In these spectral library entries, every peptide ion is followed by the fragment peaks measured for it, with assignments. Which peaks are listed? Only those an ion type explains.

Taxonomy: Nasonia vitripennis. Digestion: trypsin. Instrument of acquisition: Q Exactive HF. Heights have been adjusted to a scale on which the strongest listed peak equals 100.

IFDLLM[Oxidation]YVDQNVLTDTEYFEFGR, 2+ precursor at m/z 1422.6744
232.1397 26 y2
261.1254 10 internal-LM[Oxidation]
311.1043 8 internal-M[Oxidation]Y
342.2025 11 internal-DLL
374.2089 9 internal-LLM[Oxidation]
376.1854 53 b3
379.2079 36 y3
410.1758 8 internal-M[Oxidation]YV
424.1882 9 internal-LM[Oxidation]Y
461.2744 13 a4
489.2736 27 b4
508.2503 32 y4
574.3617 7 a5
602.3514 15 b5
655.3174 37 y5
685.3939 11 b6-CH4SO
721.3987 8 a6
749.3919 20 b6
818.3804 40 y6
912.4515 17 b7
947.4293 17 y7
1011.5264 18 b8
1048.4709 56 y8
1126.5488 9 b9
1163.4973 43 y9
1254.6108 7 b10
1264.5447 76 y10
1359.6166 8 y11-H2O
1377.6298 100 y11
1467.7148 13 b12
1476.7012 35 y12
1590.7399 46 y13
1701.7736 21 y14-NH3
1718.8005 30 y14
1833.8391 92 y15
1932.9006 45 y16
2095.9429 40 y17
2179.0037 14 y18-CH4SO
P(correct): 99%

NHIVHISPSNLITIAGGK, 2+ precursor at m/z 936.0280
129.1022 33 y1-H2O
147.1128 10 y1
204.1350 10 y2
235.0834 14 b2-NH3
252.1086 91 b2
261.1546 31 y3
332.1924 35 y4
341.2173 9 internal-NLI
347.1821 7 b3-H2O
348.1661 13 b3-NH3
350.2172 10 internal-HIV
365.1928 100 b3
445.2774 15 y5
447.2348 11 b4-NH3
464.2606 56 b4
546.3243 35 y6
550.2827 12 b10++
573.3209 9 a5
584.2936 9 b5-NH3
601.3190 44 b5
606.8273 30 b11++
659.4048 10 y7
663.3801 10 b12++
686.4112 11 a6
704.8796 42 b13-H2O++
713.8945 18 b13++
714.4032 61 b6
761.4269 8 b14-H2O++
783.4315 11 b7-H2O
784.4103 6 b7-NH3
801.4406 19 b7
810.4728 8 y16++
927.5180 33 prec-NH3++
1070.6180 38 y11
1157.6521 86 y12
1212.6454 10 b11
1270.7439 37 y13
1325.7354 13 b12
1407.7899 71 y14
1409.7529 18 b13-NH3
1506.8700 42 y15
1539.8457 9 b14
1610.8809 9 b15
P(correct): 99%

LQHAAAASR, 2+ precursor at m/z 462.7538
86.0971 38 L/I immonium
110.0716 34 H immonium
175.1187 18 y1
209.1034 16 internal-HA
225.1239 14 b2-NH3
242.1497 13 b2
342.1830 100 y7++
361.1998 4 b3-H2O
379.2083 13 b3
397.2080 15 y8-H2O++
397.7018 14 y8-NH3++
404.2256 11 y4
453.7462 13 prec-H2O++
454.2380 4 prec-NH3++
475.2614 35 y5
546.2981 52 y6
683.3576 45 y7
P(correct): 99%